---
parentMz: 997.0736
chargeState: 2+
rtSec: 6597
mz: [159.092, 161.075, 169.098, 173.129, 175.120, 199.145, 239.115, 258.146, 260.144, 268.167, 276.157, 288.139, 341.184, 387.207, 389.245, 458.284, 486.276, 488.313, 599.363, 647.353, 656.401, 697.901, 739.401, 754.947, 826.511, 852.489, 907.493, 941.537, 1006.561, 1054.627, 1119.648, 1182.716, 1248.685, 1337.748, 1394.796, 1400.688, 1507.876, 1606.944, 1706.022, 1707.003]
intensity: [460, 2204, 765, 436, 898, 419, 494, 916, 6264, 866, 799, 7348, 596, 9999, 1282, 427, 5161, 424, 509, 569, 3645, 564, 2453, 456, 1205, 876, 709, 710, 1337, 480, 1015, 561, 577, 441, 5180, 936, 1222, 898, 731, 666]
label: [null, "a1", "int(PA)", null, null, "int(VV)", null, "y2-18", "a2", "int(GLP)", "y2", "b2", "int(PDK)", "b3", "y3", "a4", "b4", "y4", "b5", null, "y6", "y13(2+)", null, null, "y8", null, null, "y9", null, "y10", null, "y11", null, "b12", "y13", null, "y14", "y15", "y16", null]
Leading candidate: [+57.0215]-MVVVLPDKIDGLPAVLEK
Assignment confidence: 0.60
Other contenders: M[+57.0215]VVVLPDKIDGLPAVLEK (0.10); something unlisted (0.30)
Same sequence; the site is what is uncertain.
Precursor neutral mass: 1992.133 Da

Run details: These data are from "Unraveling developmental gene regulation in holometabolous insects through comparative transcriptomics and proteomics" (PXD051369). Origin (species): Bombyx mori. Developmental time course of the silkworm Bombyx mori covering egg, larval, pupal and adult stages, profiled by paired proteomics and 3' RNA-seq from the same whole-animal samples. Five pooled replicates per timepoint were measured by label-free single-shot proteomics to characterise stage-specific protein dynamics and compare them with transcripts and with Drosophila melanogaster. Conditions of this sample: material: whole animal; time: pupa, day 3 post-pupation; stage: pupa. The proteins were cleaved with trypsin. Instrument: Orbitrap Exploris 480; fragmentation: HCD.